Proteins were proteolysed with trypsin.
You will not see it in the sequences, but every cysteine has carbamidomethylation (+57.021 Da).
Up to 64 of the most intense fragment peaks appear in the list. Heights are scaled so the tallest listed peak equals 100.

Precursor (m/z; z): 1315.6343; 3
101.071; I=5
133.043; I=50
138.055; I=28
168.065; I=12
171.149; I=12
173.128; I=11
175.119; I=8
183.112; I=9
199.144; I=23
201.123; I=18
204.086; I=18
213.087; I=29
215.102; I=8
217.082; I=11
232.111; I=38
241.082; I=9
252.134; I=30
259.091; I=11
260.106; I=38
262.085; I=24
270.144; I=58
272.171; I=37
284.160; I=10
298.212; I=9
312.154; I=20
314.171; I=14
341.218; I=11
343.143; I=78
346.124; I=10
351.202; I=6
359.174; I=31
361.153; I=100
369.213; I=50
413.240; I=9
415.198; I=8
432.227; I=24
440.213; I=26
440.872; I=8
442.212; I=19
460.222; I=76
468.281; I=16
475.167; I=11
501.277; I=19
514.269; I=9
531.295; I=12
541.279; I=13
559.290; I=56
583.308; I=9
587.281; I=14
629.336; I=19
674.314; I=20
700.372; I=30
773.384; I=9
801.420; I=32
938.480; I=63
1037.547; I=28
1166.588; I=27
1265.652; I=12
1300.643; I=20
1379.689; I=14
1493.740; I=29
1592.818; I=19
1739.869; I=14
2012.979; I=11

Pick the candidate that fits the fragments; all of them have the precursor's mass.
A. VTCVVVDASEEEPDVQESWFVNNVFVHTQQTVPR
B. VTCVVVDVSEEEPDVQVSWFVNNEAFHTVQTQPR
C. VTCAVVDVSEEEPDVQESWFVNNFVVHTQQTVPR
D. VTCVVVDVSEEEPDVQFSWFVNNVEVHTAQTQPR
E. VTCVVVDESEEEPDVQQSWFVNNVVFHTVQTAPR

D
Matched b and y fragment ions: 8 for A, 9 for B, 5 for C, 20 for D and 7 for E.

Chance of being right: 99%
Ions assigned: 175.119 -> y1; 272.171 -> y2; 501.277 -> y4; 629.336 -> y5; 700.372 -> y6; 801.420 -> y7; 938.480 -> y8; 1037.547 -> y9; 1166.588 -> y10; 1265.652 -> y11; 1379.689 -> y12; 1493.740 -> y13; 1592.818 -> y14; 1739.869 -> y15; 2012.979 -> y17; 201.123 -> b2; 361.153 -> b3; 460.222 -> b4; 559.290 -> b5; 773.384 -> b7; 183.112 -> b2-H2O; 343.143 -> b3-H2O; 442.212 -> b4-H2O; 541.279 -> b5-H2O; 173.128 -> a2; 432.227 -> a4; 531.295 -> a5; 171.149 -> internal-VV-CO; 199.144 -> internal-VV; 213.087 -> internal-PD; 215.102 -> internal-VD; 217.082 -> internal-SE; 232.111 -> internal-CV-CO; 241.082 -> internal-EE-H2O; 259.091 -> internal-EE; 260.106 -> internal-CV; 262.085 -> internal-TC; 298.212 -> internal-VVV; 312.154 -> internal-PDV; 314.171 -> internal-VVD; 346.124 -> internal-SEE; 359.174 -> internal-CVV; 413.240 -> internal-VVVD; 440.213 -> internal-PDVQ; 475.167 -> internal-SEEE; 587.281 -> internal-PDVQF; 674.314 -> internal-PDVQFS; 101.071 -> Q immonium; 133.043 -> C(cam) immonium